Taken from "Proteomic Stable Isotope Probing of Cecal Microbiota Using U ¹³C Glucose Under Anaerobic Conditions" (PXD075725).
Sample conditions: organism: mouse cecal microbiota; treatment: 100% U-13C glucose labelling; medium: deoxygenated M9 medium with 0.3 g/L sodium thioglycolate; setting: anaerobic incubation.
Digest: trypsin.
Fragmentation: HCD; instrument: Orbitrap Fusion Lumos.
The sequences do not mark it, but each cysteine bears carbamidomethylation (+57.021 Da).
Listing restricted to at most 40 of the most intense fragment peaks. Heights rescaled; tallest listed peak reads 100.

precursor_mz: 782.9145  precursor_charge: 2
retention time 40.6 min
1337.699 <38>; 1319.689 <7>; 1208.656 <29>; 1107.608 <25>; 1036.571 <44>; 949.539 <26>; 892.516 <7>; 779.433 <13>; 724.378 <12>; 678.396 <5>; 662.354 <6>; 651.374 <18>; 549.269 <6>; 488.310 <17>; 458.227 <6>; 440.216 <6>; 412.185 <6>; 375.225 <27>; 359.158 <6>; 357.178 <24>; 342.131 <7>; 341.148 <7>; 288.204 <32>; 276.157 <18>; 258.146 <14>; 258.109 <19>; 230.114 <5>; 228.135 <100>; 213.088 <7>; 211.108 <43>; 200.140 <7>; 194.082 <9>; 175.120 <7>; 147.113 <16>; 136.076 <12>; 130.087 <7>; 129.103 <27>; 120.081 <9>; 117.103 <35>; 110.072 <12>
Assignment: VQETASGLQYIVEK
Estimated probability: 0.99
Not ruled out: none
Mods: none
Molecular formula: C69H113N17O24
Explained intensity: 81%
Bonds covered: 12 of 13
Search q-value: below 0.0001
Measured neutral mass: 1563.814 Da
Residues the ladder does not order: V1-Q2
Fragment assignments: 129.103 y1-H2O, 130.087 y1-NH3, 136.076 imm. Y, 147.113 y1, 200.140 a2, 211.108 b2-NH3, 228.135 b2, 230.114 int. QE-CO, 258.109 int. QE, 258.146 y2-H2O, 276.157 y2, 341.148 int. QET-H2O, 357.178 b3, 359.158 int. QET, 375.225 y3, 440.216 b4-H2O, 458.227 b4, 488.310 y4, 651.374 y5, 724.378 y13-H2O++, 779.433 y6, 892.516 y7, 949.539 y8, 1036.571 y9, 1107.608 y10, 1208.656 y11, 1319.689 y12-H2O, 1337.699 y12